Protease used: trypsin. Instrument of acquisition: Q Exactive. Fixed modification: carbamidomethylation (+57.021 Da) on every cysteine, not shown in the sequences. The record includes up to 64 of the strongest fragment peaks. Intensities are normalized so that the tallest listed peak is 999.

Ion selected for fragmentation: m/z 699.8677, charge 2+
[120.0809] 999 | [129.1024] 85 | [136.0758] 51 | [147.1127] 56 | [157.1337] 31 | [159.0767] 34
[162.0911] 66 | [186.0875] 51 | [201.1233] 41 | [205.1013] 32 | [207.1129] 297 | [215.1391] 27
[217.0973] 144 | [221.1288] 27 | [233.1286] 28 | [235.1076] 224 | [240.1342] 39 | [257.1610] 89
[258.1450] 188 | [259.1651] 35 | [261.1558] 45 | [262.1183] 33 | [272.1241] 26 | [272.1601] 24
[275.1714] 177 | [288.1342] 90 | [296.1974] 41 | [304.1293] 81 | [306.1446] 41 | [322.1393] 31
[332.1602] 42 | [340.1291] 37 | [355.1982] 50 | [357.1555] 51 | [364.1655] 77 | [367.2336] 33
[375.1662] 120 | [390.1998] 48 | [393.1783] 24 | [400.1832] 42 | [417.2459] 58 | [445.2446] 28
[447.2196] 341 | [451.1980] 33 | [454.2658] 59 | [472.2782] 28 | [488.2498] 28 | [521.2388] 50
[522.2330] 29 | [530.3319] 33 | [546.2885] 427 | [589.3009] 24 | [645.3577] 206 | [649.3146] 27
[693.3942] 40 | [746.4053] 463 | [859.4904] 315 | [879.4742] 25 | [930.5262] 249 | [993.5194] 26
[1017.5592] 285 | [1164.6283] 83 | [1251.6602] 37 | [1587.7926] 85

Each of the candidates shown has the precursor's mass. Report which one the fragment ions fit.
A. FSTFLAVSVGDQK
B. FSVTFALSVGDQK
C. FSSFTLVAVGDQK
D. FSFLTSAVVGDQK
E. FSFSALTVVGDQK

E.

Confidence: confident
Labelled peaks: 120.08 -> F immonium | 129.10 -> y1-H2O+ | 147.11 -> y1+ | 159.08 -> internal SA | 201.12 -> internal TV | 207.11 -> a2+ | 215.14 -> internal LT | 217.10 -> b2-H2O+ | 235.11 -> b2+ | 257.16 -> y2-H2O+ | 258.15 -> y2-NH3+ | 272.12 -> internal VGD | 272.16 -> internal SAL | 275.17 -> y2+ | 288.13 -> internal FSA-H2O | 304.13 -> internal SFS-H2O | 306.14 -> internal FSA | 322.14 -> internal SFS | 364.17 -> b3-H2O+ | 390.20 -> y3+ | 393.18 -> internal SFSA | 400.18 -> internal VGDQ | 447.22 -> y4+ | 451.20 -> b4-H2O+ | 522.23 -> b5-H2O+ | 546.29 -> y5+ | 645.36 -> y6+ | 746.41 -> y7+ | 859.49 -> y8+ | 930.53 -> y9+ | 1017.56 -> y10+ | 1164.63 -> y11+ | 1251.66 -> y12+